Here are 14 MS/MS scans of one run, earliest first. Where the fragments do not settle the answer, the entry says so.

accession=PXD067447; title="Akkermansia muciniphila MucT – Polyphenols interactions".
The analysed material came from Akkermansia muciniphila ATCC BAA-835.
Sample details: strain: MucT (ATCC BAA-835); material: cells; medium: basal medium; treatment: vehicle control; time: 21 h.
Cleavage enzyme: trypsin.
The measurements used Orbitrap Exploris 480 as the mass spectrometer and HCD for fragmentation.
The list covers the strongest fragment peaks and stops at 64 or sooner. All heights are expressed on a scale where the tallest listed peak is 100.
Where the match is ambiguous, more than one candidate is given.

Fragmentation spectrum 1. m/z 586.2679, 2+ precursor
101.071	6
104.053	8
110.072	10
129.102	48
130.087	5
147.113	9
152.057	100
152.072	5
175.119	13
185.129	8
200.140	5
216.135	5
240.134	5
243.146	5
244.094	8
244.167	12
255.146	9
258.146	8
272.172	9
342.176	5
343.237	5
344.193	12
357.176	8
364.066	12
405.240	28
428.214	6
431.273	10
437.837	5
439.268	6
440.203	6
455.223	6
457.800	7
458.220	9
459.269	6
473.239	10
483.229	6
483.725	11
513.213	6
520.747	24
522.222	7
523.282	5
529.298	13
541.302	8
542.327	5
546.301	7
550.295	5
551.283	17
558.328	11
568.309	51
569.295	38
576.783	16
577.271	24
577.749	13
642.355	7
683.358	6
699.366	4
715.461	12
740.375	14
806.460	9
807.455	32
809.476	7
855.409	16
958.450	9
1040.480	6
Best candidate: MGQDGHDRGAK
Confidence in the match: high
Ion assignments: y1-H2O = 129.102 | y10++ = 520.747 | y8 = 855.409 | y7 = 740.375 | parent-NH3++ = 577.749 | y9-NH3++ = 483.725 | immonium H = 110.072 | y4 = 431.273 | y1 = 147.113 | immonium M = 104.053 | y3-NH3 = 258.146 | y5 = 546.301 | y9-H2O++ = 483.229 | y6 = 683.358 | y10 = 1040.480 | b10++ = 513.213 | immonium Q = 101.071 | y2-H2O = 200.140 | y1-NH3 = 130.087

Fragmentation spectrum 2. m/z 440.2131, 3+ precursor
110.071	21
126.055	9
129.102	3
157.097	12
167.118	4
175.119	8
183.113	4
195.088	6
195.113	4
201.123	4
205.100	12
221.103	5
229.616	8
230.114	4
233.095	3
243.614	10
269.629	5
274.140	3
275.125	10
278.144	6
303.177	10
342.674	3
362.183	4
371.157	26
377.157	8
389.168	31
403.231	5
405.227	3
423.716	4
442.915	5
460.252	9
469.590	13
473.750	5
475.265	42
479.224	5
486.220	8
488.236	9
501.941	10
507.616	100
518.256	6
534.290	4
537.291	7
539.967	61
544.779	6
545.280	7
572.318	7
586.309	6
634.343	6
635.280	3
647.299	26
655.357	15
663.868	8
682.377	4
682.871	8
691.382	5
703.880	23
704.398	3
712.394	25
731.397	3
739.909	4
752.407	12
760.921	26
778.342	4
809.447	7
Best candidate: (pyro)-QLHASDSHGVER
Confidence in the match: fairly high
Ion assignments: immonium H = 110.071 | y4 = 460.252 | y1 = 175.119 | y3 = 403.231 | y9++ = 479.224 | b3 = 362.183 | y6++ = 342.674 | b6 = 635.280

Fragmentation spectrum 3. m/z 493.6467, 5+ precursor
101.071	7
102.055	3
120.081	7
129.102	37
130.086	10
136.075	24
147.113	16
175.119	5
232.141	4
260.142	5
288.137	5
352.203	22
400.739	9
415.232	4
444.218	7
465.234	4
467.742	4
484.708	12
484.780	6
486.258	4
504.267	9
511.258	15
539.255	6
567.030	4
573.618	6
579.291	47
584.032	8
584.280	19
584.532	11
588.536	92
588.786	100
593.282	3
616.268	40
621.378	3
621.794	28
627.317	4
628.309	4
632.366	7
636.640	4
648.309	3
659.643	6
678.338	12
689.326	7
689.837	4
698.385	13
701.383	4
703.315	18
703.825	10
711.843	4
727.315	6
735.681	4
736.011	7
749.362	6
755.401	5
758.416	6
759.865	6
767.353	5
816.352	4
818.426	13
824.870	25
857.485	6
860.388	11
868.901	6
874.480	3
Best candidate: ISRAEGDLRENGGYQDAKEVEK
Confidence in the match: fairly high
Ion assignments: y15+++ = 579.291 | y1-H2O = 129.102 | immonium Y = 136.075 | y6++ = 352.203 | y1 = 147.113 | y7 = 818.426 | b13++ = 678.338 | y1-NH3 = 130.086 | y4 = 504.267 | immonium Q = 101.071 | y5 = 632.366 | SRAE internal = 444.218 | b14++ = 759.865 | y8-NH3++ = 465.234 | y17+++ = 636.640 | y4-H2O = 486.258 | immonium E = 102.055

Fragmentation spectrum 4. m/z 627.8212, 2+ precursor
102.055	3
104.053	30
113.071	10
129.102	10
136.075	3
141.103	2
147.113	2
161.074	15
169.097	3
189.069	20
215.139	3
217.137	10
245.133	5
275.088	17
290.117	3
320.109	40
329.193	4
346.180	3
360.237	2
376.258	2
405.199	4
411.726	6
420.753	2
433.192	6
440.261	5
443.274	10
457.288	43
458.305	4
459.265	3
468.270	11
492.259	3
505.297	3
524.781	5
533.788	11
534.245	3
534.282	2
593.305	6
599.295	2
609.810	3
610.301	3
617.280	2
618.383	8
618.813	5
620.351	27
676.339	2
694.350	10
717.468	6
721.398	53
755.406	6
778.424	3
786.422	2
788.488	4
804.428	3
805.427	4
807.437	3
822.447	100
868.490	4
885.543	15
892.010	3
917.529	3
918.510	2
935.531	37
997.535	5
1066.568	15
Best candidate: GMMLTTYPGRK
Confidence in the match: high
Ion assignments: y7 = 822.447 | y6 = 721.398 | y4 = 457.288 | b3 = 320.109 | y8 = 935.531 | immonium M = 104.053 | y5 = 620.351 | b2 = 189.069 | y9 = 1066.568 | a2 = 161.074 | y9++ = 533.788 | y8++ = 468.270 | y1-H2O = 129.102 | ML-CO internal = 217.137 | y7++ = 411.726 | b4 = 433.192 | parent-H2O++ = 618.813 | y9-H2O++ = 524.781 | y4-NH3 = 440.261 | ML internal = 245.133 | a4 = 405.199 | y7-NH3 = 805.427 | y7-H2O = 804.428 | LT internal = 215.139 | MLT internal = 346.180 | y8-H2O++ = 459.265 | immonium Y = 136.075 | b5 = 534.245 | b6-H2O = 617.280 | y1 = 147.113 | y3 = 360.237 | y8-NH3 = 918.510
Likely interfering peptide: VGVDQKGAIEPAVLEKTK, 3+, precursor 628.03. Ions: y3 = 376.258 | y4 = 505.297 | y5 = 618.383 | b8 = 755.406 | y7 = 788.488 | b9 = 868.490 | y8 = 885.543 | b10 = 997.535

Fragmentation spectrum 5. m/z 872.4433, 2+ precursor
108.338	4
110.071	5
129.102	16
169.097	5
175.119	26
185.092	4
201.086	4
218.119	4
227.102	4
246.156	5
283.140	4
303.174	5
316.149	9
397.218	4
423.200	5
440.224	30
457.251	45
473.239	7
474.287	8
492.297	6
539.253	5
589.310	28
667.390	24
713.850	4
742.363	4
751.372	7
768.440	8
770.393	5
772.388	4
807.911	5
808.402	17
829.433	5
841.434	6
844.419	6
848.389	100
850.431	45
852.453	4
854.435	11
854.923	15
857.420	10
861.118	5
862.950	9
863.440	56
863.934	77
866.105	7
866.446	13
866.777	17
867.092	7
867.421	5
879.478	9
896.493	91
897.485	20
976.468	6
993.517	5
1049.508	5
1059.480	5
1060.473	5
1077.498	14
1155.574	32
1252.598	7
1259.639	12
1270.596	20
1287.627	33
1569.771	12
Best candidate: GFLRDGSDQTPIPANR
Confidence in the match: high
Ion assignments: b8 = 848.389 | y8 = 896.493 | parent-NH3++ = 863.934 | parent-H2O++ = 863.440 | y4 = 457.251 | b12 = 1287.627 | y11 = 1155.574 | y4-NH3 = 440.224 | b5 = 589.310 | y1 = 175.119 | y6 = 667.390 | y12 = 1270.596 | b10 = 1077.498 | b15 = 1569.771 | a12 = 1259.639 | y8-NH3 = 879.478 | b4 = 474.287 | y7 = 768.440 | y12-H2O = 1252.598 | b10++ = 539.253 | b10-NH3 = 1060.473 | y9-H2O = 993.517 | b10-H2O = 1059.480 | PA internal = 169.097 | y14++ = 770.393 | y13++ = 713.850 | PAN internal = 283.140

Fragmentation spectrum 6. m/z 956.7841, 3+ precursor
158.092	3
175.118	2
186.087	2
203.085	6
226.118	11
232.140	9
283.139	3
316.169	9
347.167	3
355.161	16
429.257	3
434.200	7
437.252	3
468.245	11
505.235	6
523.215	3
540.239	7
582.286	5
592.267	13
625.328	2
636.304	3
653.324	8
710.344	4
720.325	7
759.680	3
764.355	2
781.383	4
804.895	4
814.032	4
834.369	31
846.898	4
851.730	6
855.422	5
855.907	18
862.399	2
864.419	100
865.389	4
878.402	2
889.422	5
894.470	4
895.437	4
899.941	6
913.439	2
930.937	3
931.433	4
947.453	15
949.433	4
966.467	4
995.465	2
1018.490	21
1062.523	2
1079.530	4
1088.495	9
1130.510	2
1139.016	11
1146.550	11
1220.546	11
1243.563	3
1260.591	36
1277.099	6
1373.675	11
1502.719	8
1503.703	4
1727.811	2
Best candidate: MAILYTGEEHDTPKMADEQRDYVR
Confidence in the match: fairly high
Ion assignments: y7-H2O = 947.453 | y20++ = 1220.546 | y19++ = 1139.016 | y18++ = 1088.495 | b3 = 316.169 | y21+++ = 851.730 | b2 = 203.085 | y21++ = 1277.099 | y22+++ = 889.422 | y15++ isotope = 931.433 | y13++ = 804.895 | y1-NH3 = 158.092 | y15++ = 930.937 | b4 = 429.257 | y3 = 437.252 | y1 = 175.118 | y14++ = 862.399 | y16++ = 995.465 | y19-NH3++ = 1130.510
Likely interfering peptide: NAPQEINQAINQSASDGR, 2+, precursor 956.96. Ions: b2 = 186.087 | y2 = 232.140 | b3 = 283.139 | y3 = 347.167 | y4 = 434.200 | y5 = 505.235 | b5 = 540.239 | y6 = 592.267 | b6 = 653.324 | y7 = 720.325 | y8 = 834.369 | b9 = 966.467 | y10 = 1018.490 | y11 = 1146.550 | y12 = 1260.591 | y13 = 1373.675 | y14 = 1502.719

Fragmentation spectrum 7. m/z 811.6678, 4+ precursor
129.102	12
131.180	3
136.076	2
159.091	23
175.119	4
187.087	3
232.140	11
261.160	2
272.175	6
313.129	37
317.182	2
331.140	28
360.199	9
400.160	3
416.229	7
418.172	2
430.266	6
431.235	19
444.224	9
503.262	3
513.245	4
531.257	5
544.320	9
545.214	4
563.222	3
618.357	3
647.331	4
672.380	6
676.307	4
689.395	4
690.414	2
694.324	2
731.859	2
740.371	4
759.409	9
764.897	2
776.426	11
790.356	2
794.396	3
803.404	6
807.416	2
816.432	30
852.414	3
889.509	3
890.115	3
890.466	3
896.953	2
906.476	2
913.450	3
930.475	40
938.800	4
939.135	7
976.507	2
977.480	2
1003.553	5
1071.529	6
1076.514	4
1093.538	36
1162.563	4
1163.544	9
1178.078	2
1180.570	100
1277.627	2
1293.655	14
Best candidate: STKIFLYDTTLRDGAQSEDVNLSATDKVR
Confidence in the match: fairly high
Ion assignments: y7 = 776.426 | y25+++ isotope = 939.135 | b19++ = 1071.529 | b4 = 430.266 | y9 = 1003.553 | y6 = 689.395 | y25+++ = 938.800 | y1 = 175.119 | y8 = 889.509 | y5 = 618.357 | b3 = 317.182 | b6 = 690.414 | y23++ = 1277.627 | immonium Y = 136.076 | parent-NH3++++ = 807.416 | b21++ = 1178.078
Likely interfering peptide: GSWISYNGSQIAQGR, 2+, precursor 812.40. Ions: y2 = 232.140 | b3 = 331.140 | y3 = 360.199 | y4 = 431.235 | b4 = 444.224 | b5 = 531.257 | y5 = 544.320 | y6 = 672.380 | b6 = 694.324 | y7 = 759.409 | y8 = 816.432 | y9 = 930.475 | y10 = 1093.538 | y11 = 1180.570 | y12 = 1293.655

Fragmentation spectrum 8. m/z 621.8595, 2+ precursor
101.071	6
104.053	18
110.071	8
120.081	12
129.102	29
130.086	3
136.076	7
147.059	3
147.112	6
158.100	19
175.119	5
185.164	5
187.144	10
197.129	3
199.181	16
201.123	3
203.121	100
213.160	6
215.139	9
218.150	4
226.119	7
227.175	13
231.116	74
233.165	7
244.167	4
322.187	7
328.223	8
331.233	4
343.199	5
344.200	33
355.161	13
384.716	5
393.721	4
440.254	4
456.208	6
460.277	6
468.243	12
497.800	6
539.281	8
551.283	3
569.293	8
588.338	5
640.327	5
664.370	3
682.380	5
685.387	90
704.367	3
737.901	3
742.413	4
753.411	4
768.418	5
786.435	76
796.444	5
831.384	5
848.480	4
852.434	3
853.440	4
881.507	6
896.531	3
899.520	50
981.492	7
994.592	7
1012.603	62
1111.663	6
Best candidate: MVLLTPQELAK
Confidence in the match: high
Ion assignments: a2 = 203.121 | y6 = 685.387 | y7 = 786.435 | b2 = 231.116 | y9 = 1012.603 | y8 = 899.520 | b3 = 344.200 | y1-H2O = 129.102 | immonium M = 104.053 | LL-CO internal = 199.181 | LL internal = 227.175 | PQE internal = 355.161 | PQEL internal = 468.243 | LT-CO internal = 187.144 | LT internal = 215.139 | LLT internal = 328.223 | PQELA internal = 539.281 | y9-H2O = 994.592 | PQ internal = 226.119 | y4 = 460.277 | y1 = 147.112 | y9-H2O++ = 497.800 | y8-H2O = 881.507 | y10 = 1111.663 | VL internal = 213.160 | immonium Q = 101.071 | TPQE internal = 456.208 | VL-CO internal = 185.164 | y7-H2O++ = 384.716 | y7-H2O = 768.418 | y6++ = 343.199 | y5 = 588.338 | LTPQ internal = 440.254 | y3 = 331.233 | y7++ = 393.721 | y2 = 218.150 | y1-NH3 = 130.086 | y2-NH3 = 201.123 | LT-H2O internal = 197.129

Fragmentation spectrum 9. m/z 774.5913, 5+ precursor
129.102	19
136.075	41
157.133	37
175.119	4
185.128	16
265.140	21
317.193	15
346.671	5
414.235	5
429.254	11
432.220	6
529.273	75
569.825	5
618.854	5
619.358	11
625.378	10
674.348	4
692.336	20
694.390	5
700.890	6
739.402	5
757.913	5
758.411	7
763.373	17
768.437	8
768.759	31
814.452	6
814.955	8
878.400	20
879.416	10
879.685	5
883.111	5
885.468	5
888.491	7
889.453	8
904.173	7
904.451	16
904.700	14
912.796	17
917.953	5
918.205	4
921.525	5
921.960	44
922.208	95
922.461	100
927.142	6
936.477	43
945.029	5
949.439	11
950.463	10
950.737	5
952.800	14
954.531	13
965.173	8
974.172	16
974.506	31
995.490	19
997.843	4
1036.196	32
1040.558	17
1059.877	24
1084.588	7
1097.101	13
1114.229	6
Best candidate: ALAVRNPYQAMAVYDRLRDGYPGSAALADAYPDAAR
Confidence in the match: fairly high
Ion assignments: y5 = 529.273 | b26+++ = 936.477 | immonium Y = 136.075 | a2 = 157.133 | b29+++ = 1036.196 | b27+++ isotope = 974.506 | b30+++ = 1059.877 | y5++ = 265.140 | y6 = 692.336 | y8 = 878.400 | y28+++ = 995.490 | y7 = 763.373 | b25+++ = 912.796 | b2 = 185.128 | b27+++ = 974.172 | y3 = 317.193 | y27+++ = 952.800 | y9 = 949.439 | b6 = 625.378 | b10 = 1084.588 | b31+++ = 1114.229 | y4 = 432.220 | y6++ = 346.671 | b28+++ = 997.843 | y1 = 175.119

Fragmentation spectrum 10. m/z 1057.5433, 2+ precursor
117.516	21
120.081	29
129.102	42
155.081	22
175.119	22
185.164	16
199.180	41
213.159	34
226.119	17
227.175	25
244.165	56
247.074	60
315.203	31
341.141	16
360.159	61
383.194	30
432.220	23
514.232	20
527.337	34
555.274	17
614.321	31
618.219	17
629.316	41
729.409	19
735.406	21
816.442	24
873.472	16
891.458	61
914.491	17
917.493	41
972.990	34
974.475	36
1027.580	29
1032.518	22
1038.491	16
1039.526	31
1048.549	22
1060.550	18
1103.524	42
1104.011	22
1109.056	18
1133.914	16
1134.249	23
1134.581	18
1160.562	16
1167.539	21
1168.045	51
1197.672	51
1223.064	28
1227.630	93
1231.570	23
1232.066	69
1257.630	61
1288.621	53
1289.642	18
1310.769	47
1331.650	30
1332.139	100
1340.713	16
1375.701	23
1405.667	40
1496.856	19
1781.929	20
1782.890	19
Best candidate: DAEGNMSVLGILNLDKEPAK
Confidence in the match: fairly high
Ion assignments: y12 = 1310.769 | y1-H2O = 129.102 | y3 = 315.203 | y9 = 1027.580 | parent-H2O++ = 1048.549 | y14 = 1496.856 | b6 = 618.219 | y8 = 914.491
Likely interfering peptide: MDLFSLQEEEAREGFEPGADTSAMPLAAR, 3+, precursor 1056.82. Ions: y1 = 175.119 | b2 = 247.074 | b3 = 360.159 | y7 = 729.409 | y8 = 816.442 | y9 = 917.493 | y10 = 1032.518 | y13 = 1257.630

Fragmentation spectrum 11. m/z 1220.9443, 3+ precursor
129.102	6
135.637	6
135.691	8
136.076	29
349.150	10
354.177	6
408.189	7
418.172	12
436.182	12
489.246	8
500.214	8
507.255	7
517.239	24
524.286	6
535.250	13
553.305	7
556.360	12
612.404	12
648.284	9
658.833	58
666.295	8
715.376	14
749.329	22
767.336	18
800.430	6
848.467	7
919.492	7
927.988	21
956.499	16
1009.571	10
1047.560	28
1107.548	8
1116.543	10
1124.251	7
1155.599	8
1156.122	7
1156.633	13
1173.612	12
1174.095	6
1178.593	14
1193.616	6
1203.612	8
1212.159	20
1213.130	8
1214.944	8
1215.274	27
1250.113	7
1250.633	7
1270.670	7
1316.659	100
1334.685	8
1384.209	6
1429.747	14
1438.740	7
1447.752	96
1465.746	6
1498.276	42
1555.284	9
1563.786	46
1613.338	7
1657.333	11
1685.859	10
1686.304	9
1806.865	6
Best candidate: GAYGSVMTPEQVMRELGPGTGLLPGDQAYEGRPVK
Confidence in the match: high
Ion assignments: y12 = 1316.659 | y27++ = 1447.752 | y12++ = 658.833 | y29++ = 1563.786 | y28++ = 1498.276 | immonium Y = 136.076 | y9 = 1047.560 | parent-NH3+++ = 1215.274 | b6-H2O = 517.239 | b8-H2O = 749.329 | y18++ = 927.988 | b8 = 767.336 | y19++ = 956.499 | y13 = 1429.747 | y13++ = 715.376 | b6 = 535.250 | b5-H2O = 418.172 | y5 = 556.360 | b5 = 436.182 | b22++ = 1116.543 | b4 = 349.150 | b7-H2O = 648.284 | y29-NH3++ = 1555.284 | y22++ = 1155.599 | y25++ = 1334.685 | parent-H2O+++ = 1214.944 | b22-H2O++ = 1107.548 | b7 = 666.295 | y8 = 919.492 | a6 = 507.255 | y30++ = 1613.338 | b25++ = 1250.113 | y27-H2O++ = 1438.740 | a5 = 408.189 | y24++ = 1270.670 | y7 = 848.467 | b17 = 1806.865 | y9++ = 524.286 | y15++ = 800.430 | y1-H2O = 129.102

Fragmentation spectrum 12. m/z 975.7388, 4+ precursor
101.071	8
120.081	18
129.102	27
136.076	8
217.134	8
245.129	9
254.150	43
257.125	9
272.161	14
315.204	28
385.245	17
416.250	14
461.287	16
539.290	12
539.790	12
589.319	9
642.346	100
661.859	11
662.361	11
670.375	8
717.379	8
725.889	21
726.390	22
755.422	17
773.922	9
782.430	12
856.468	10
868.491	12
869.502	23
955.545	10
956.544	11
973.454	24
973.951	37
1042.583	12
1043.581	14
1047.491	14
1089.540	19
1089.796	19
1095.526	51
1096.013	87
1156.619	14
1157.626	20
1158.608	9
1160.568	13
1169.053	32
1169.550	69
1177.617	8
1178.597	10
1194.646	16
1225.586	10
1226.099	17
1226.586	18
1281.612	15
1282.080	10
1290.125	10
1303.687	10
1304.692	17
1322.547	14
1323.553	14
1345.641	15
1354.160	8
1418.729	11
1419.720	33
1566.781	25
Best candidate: KFLKDTFNTVQQIFPFPYIHIGGDECPMGDWKK
Confidence in the match: fairly high
Ion assignments: y20++ isotope = 1169.550 | y19++ = 1095.526 | y17++ isotope = 973.951 | y20++ = 1169.053 | y1-H2O = 129.102 | y17++ = 973.454 | b12++ isotope = 726.390 | b12++ = 725.889 | immonium F = 120.081 | b11-H2O = 1304.692 | b10 = 1194.646 | y3 = 461.287 | y12 isotope = 1323.553 | y12 = 1322.547 | b13++ = 782.430 | b9-NH3++ = 539.790 | b9-H2O++ = 539.290 | b11++ isotope = 662.361 | b11++ = 661.859 | y21++ = 1225.586 | b13-NH3++ = 773.922 | b10-NH3++ = 589.319 | b10-NH3 = 1177.617 | b12-NH3++ = 717.379 | immonium Q = 101.071 | immonium Y = 136.076

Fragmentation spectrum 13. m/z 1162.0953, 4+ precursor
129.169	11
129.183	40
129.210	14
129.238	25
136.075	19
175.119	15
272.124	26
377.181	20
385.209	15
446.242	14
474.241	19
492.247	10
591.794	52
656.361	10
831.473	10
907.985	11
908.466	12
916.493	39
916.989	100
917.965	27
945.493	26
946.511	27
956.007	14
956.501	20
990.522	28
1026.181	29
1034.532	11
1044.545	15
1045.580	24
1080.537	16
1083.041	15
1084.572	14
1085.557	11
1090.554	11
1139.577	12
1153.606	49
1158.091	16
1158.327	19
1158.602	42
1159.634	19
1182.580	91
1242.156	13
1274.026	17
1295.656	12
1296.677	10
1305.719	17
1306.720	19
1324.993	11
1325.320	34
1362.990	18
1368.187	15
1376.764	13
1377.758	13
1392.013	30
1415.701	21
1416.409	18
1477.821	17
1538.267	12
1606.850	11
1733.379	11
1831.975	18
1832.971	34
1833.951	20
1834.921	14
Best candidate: STTLASIVDFINQDRHDHIITLEDPIEYLIPSKNCHVNQR
Confidence in the match: low
Ion assignments: y10 = 1182.580 | y10++ = 591.794 | b3-H2O = 272.124 | y16++ isotope = 956.501 | immonium Y = 136.075 | y1 = 175.119 | b24++ = 1368.187 | b4-H2O = 385.209 | y16++ = 956.007 | y11 = 1295.656 | b7-H2O = 656.361

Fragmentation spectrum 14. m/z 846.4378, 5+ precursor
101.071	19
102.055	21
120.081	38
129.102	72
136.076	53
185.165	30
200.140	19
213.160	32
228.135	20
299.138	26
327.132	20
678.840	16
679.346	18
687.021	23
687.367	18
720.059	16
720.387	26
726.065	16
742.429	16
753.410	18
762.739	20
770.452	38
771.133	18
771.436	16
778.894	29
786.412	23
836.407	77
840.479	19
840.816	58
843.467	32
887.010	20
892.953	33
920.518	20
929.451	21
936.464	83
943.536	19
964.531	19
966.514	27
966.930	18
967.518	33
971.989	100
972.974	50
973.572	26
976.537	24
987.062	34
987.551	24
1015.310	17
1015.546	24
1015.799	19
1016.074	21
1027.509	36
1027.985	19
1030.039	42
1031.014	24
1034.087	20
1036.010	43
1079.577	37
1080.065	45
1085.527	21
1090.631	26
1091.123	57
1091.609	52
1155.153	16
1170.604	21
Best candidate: YYLFGHGKPGAPVKEALTEVQASLDSLWAAVEKDAHSRS
Confidence in the match: fairly high
Ion assignments: y18++ = 971.989 | y17++ = 936.464 | y15++ = 836.407 | immonium Y = 136.076 | y19++ = 1036.010 | b19++ = 1030.039 | immonium F = 120.081 | b20++ = 1079.577 | y19-NH3++ = 1027.509 | y16++ = 892.953 | y14++ = 778.894 | b20+++ isotope = 720.387 | a2 = 299.138 | b19+++ = 687.021 | b22+++ = 786.412 | y11 = 1170.604 | immonium E = 102.055 | y8 = 929.451 | y20++ = 1085.527 | b21+++ = 762.739 | b2 = 327.132 | VQ internal = 228.135 | VQ-CO internal = 200.140 | immonium Q = 101.071 | y12++ isotope = 679.346 | b20+++ = 720.059 | y12++ = 678.840